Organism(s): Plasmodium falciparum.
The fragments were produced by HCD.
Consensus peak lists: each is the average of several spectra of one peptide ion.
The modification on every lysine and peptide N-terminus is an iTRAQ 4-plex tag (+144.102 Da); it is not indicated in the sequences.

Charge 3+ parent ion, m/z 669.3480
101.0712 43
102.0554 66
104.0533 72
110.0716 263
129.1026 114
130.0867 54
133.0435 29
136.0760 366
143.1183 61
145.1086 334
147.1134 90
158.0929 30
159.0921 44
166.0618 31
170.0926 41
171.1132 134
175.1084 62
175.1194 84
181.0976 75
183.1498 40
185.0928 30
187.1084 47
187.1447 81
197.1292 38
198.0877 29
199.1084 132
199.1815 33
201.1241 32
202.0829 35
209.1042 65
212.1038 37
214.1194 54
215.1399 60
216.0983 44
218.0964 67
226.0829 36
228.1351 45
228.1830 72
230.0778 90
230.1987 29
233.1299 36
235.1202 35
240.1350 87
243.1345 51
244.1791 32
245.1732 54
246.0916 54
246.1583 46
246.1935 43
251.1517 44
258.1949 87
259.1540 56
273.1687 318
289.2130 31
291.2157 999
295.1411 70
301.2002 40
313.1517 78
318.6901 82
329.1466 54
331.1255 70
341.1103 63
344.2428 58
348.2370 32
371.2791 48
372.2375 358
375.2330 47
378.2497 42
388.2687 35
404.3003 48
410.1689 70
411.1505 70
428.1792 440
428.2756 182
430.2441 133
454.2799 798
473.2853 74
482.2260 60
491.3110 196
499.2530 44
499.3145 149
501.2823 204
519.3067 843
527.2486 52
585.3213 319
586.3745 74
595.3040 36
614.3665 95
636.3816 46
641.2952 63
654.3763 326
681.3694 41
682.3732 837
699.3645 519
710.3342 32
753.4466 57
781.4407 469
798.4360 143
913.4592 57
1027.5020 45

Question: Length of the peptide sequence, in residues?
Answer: It has 14 residues.

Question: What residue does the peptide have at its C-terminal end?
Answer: Lysine, K.

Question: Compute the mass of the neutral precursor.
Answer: By the relation M = (m/z − 1.00728) × 3, M is 2005.022 Da.

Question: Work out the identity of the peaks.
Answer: y1 +K = 291.2157, y2 +Y = 454.2799, y3 +M = 585.3213, y4 +N = 699.3645, y5 +V = 798.4360, y6 +D = 913.4592, y7 +N = 1027.5020, b1 +Q = 273.1687, b2 +V = 372.2375, b3 +F = 519.3067, b4 +Y = 682.3732, b5 +V = 781.4407, a1 = 245.1732, a2 = 344.2428, a3 = 491.3110, a4 = 654.3763, a5 = 753.4466, int(PT-CO) = 171.1132, int(PT-H2O) = 181.0976, int(VP) = 197.1292, int(TN-H2O) = 198.0877, int(PT) = 199.1084, int(ND-CO) = 202.0829, int(VN) = 214.1194, int(TN) = 216.0983, int(NM-CO) = 218.0964, int(ND) = 230.0778, int(NM) = 246.0916, int(PTN-H2O) = 295.1411, int(PTN) = 313.1517, int(NDV) = 329.1466, int(TND) = 331.1255, int(PTND) = 428.1792, int(PTNDV) = 527.2486, int(PTNDVN) = 641.2952, immonium Q = 101.0712, immonium M = 104.0533, immonium Y = 136.0760, cleaved tag = 145.1086

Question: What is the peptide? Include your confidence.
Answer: QVFYVPTNDVNMYK
Est. probability: 99%

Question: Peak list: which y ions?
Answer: y1, y2, y3, y4, y5, y6 and y7.

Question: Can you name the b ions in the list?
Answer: b1, b2, b3, b4 and b5.